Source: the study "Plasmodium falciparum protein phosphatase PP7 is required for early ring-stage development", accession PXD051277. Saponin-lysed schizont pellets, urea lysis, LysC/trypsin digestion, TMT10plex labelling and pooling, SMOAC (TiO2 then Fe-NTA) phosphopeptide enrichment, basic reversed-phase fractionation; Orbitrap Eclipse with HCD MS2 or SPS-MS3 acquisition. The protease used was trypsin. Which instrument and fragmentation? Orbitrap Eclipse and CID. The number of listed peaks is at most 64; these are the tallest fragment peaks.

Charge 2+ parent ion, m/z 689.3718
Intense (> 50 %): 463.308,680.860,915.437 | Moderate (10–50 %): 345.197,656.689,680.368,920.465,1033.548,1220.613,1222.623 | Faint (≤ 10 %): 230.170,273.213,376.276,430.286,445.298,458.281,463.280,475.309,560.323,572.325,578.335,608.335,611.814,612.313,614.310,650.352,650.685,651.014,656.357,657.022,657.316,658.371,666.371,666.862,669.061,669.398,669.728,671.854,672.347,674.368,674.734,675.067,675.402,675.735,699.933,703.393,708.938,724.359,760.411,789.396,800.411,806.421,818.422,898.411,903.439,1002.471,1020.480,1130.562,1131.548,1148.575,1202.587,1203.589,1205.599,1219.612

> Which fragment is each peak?
y1 +K(+229.16) 376.28, y2 +S 463.31, y3 +D 578.34, y5 +NN 806.42, y6 +N 920.47, y7 +L 1033.55, b1 +(+229.16)-D 345.20, b2 +L 458.28, b3 +N 572.33, b5 +NN 800.41, b6 +D 915.44, b7 +S 1002.47, y2-H2O 445.30, y3-H2O 560.32, y4-H2O 674.37, y5-NH3 789.40, y6-NH3 903.44, b6-NH3 898.41, a2 430.29, prec-H2O^2 680.37, prec-NH3^2 680.86, whole tag 230.17

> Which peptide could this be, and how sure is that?
(+229.16)-DLNNNDSK(+229.16) (99%)

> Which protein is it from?
DNA-directed RNA polymerase subunit (PF3D7_0509400, Q8I410), residues 1002 to 1009 (shared; other genes: 1).

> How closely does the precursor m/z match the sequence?
We calculate m/z 689.3724, so the error is -0.8 ppm.

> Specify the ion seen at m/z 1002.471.
The peak at m/z 1002.471 is b7: the first 7 residues (DLNNNDS), charge 1+.